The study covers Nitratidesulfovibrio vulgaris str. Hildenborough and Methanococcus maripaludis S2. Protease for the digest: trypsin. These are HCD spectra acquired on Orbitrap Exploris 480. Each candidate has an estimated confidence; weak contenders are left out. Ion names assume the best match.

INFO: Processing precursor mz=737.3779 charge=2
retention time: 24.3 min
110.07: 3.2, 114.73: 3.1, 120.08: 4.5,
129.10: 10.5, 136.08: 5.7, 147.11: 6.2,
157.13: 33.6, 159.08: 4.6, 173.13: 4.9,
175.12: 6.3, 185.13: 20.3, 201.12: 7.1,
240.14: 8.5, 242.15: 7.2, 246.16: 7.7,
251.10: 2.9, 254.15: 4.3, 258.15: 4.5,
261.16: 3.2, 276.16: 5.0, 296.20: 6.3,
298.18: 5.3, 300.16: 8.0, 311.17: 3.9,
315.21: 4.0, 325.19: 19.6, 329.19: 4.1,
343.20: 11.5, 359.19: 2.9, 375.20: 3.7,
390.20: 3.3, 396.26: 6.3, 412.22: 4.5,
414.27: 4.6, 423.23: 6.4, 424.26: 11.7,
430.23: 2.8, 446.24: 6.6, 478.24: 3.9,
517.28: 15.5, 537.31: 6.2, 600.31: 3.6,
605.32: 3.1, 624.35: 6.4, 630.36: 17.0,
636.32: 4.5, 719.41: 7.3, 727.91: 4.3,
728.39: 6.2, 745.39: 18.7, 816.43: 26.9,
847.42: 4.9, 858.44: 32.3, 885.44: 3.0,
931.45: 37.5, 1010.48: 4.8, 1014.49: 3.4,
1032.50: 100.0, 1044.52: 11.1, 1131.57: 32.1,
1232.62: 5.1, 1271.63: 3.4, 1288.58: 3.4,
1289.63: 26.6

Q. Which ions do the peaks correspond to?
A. 157.13 -> a2; 159.08 -> internal GT; 173.13 -> internal TV-CO; 175.12 -> y1; 185.13 -> b2; 201.12 -> internal TV; 240.14 -> internal GTV-H2O; 242.15 -> b3; 246.16 -> y2; 258.15 -> internal GTV; 300.16 -> internal ADI; 325.19 -> b4-H2O; 343.20 -> b4; 359.19 -> internal GTVT; 375.20 -> y3; 424.26 -> b5-H2O; 446.24 -> y4; 517.28 -> y5; 630.36 -> y6; 636.32 -> y13-H2O++; 745.39 -> y7; 816.43 -> y8; 931.45 -> y9; 1014.49 -> y10-H2O; 1032.50 -> y10; 1131.57 -> y11; 1232.62 -> y12; 1271.63 -> y13-H2O; 1289.63 -> y13

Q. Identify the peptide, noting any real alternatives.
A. ALGTVTDADIAAEAR, probability 90%

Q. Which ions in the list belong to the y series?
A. y1, y2, y3, y4, y5, y6, y7, y8, y9, y10, y11, y12 and y13.